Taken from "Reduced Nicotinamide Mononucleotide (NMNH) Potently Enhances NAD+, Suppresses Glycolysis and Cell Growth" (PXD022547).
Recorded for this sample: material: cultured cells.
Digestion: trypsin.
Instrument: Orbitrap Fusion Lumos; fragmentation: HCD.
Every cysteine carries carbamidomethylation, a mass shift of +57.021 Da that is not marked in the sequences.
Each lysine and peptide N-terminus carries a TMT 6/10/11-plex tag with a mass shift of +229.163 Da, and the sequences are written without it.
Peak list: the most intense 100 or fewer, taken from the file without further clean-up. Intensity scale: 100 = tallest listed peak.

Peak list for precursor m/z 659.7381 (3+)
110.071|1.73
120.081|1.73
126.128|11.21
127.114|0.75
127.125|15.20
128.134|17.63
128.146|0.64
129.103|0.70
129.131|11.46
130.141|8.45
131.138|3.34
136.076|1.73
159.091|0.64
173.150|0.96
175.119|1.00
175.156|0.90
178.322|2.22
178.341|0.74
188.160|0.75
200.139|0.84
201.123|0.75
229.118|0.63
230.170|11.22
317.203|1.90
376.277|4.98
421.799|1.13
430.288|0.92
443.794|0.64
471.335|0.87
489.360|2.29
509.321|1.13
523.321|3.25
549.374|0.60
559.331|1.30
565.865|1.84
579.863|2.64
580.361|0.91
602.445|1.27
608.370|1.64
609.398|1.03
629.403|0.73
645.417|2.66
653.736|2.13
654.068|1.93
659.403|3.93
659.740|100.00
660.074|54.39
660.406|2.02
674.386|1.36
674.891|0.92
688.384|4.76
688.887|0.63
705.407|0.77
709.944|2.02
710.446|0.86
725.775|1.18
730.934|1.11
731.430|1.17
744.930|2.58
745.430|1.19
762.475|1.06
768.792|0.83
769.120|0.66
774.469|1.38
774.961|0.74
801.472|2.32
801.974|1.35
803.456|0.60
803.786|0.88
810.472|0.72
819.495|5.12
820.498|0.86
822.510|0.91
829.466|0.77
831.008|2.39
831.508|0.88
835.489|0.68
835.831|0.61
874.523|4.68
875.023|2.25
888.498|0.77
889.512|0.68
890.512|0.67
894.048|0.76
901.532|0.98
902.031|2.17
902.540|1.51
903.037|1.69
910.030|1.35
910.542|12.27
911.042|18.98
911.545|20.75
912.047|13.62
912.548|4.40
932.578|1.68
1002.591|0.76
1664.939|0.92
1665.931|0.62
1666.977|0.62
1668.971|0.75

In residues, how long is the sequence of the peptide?
The peptide has 11 residues.

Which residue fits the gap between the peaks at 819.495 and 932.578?
The gap equals 113.083 and corresponds to leucine or isoleucine (L/I), which has a residue mass of 113.084.

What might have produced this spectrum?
{"SLEEKIGCLLK": "near certain, 99%"}

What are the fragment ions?
- y1, 376.277
- y2, 489.360
- y3, 602.445
- y4, 762.475
- y5, 819.495
- y6, 932.578
- y7²⁺, 645.417
- y8²⁺, 709.944
- y9²⁺, 774.469
- y10²⁺, 831.008
- b1, 317.203
- b2, 430.288
- b3, 559.331
- b5²⁺, 523.321
- b6²⁺, 579.863
- b7²⁺, 608.370
- b9²⁺, 744.930
- b10²⁺, 801.472
- precursor-H2O³⁺, 653.736
- precursor³⁺, 659.740
- intact tag, 230.170
- reporter ion, 126.128
- reporter ion, 127.125
- reporter ion, 128.134
- reporter ion, 129.131
- reporter ion, 130.141
- reporter ion, 131.138
- b6²⁺ isotope, 580.361
- precursor-H2O³⁺ isotope, 654.068
- precursor³⁺ isotope, 660.074
- precursor³⁺ 2nd isotope, 660.406
- y8²⁺ isotope, 710.446
- b9²⁺ isotope, 745.430
- b10²⁺ isotope, 801.974
- y5 isotope, 820.498
- y10²⁺ isotope, 831.508

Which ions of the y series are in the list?
y1, y2, y3, y4, y5, y6, y7, y8, y9 and y10.

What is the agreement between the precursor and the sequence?
The theoretical m/z is 659.7389, which gives an error of -1.2 ppm.

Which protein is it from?
Lupus La protein (SSB, P05455), residues 225 to 235.